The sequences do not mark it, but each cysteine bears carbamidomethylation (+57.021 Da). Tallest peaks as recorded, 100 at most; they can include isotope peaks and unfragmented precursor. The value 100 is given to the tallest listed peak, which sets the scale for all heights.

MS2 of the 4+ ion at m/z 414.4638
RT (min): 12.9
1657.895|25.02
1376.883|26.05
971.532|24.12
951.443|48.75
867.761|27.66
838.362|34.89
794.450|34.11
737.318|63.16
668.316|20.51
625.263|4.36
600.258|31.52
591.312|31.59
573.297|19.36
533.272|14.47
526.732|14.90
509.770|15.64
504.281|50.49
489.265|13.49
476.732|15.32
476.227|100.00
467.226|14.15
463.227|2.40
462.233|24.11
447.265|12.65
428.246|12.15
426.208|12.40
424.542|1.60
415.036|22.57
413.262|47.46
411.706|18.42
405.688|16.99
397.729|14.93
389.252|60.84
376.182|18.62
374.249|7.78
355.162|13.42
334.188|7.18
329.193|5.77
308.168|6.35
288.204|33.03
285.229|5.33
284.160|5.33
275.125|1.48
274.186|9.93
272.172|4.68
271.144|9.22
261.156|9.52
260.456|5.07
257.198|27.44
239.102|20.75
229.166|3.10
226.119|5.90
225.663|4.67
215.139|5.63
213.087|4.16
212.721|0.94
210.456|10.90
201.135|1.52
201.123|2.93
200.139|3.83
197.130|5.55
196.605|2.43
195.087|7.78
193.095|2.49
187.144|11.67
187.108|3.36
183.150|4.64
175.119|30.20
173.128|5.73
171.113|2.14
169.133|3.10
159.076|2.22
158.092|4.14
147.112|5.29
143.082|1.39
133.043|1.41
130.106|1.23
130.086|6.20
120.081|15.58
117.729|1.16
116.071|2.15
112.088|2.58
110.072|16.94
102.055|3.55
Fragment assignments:
y1 +R	175.119
y2 +L	288.204
y3 +T	389.252
y4 +D	504.281
y5 +S	591.312
b2 +IT	215.139
b7^2+	411.706
b8 +E	951.443
b8^2+	476.227
y1-NH3	158.092
y5-H2O	573.297
b2-H2O	197.130
b3-H2O	334.188
b8-H2O^2+	467.226
a2	187.144
LS-CO internal	173.128
LS internal	201.123
imm(E)	102.055
imm(H)	110.072
imm(R-NH3)	112.088
imm(C(cam))	133.043
b8^2+ isotope	476.732
Peptide candidates:
1) ITHCRPGELSDTLR [very strong]
Modifications: only the fixed ones
Chemical formula: C68H115N23O23S
Calculated monoisotopic mass: 1653.8257 Da
Precursor error: +0.2 ppm
Matched intensity: 39%
Cleavages seen: 8 of 13
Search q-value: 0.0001
Species: Chlamydomonas reinhardtii
Precursor neutral mass: 1653.826 Da
Order not shown by the fragments: I1-T2, H3-G7

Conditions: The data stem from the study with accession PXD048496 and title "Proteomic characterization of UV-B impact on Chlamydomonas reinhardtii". Organism of origin: Chlamydomonas reinhardtii. Experimental condition: material: cells, membrane-enriched pellet; treatment: control (UV-B blocked); time: 16 h; medium: High Salt Medium. The protein sample was treated with trypsin for digestion. Acquisition instrument: Q Exactive HF.